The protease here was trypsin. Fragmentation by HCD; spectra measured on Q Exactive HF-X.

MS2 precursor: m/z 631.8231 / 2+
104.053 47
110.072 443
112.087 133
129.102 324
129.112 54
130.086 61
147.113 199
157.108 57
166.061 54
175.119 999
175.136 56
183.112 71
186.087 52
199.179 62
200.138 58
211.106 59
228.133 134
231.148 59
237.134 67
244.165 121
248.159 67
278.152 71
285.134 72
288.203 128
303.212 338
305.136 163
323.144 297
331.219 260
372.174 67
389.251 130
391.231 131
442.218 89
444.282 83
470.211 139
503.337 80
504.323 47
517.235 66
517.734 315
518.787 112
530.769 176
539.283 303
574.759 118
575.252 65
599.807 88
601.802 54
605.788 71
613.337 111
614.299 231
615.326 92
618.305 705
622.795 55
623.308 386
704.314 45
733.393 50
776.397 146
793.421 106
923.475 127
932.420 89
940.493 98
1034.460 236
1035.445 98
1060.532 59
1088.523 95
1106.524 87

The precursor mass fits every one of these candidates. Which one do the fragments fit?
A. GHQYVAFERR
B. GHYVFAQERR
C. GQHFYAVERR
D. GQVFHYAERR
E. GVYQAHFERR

The answer is C.

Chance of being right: 99%
Fragment annotation: 175.119 (y1) | 331.219 (y2) | 793.421 (y6) | 940.493 (y7) | 539.283 (y8^2) | 186.087 (b2) | 323.144 (b3) | 470.211 (b4) | 704.314 (b6) | 932.420 (b8) | 1088.523 (b9) | 157.108 (y1-H2O) | 613.337 (y5-NH3) | 776.397 (y6-NH3) | 923.475 (y7-NH3) | 1060.532 (y8-NH3) | 530.769 (y8-NH3^2) | 305.136 (b3-H2O) | 442.218 (a4) | 623.308 (parent-NH3^2) | 285.134 (int. HF) | 110.072 (Imm-H) | 112.087 (Imm-R-NH3) | 129.112 (Imm-R)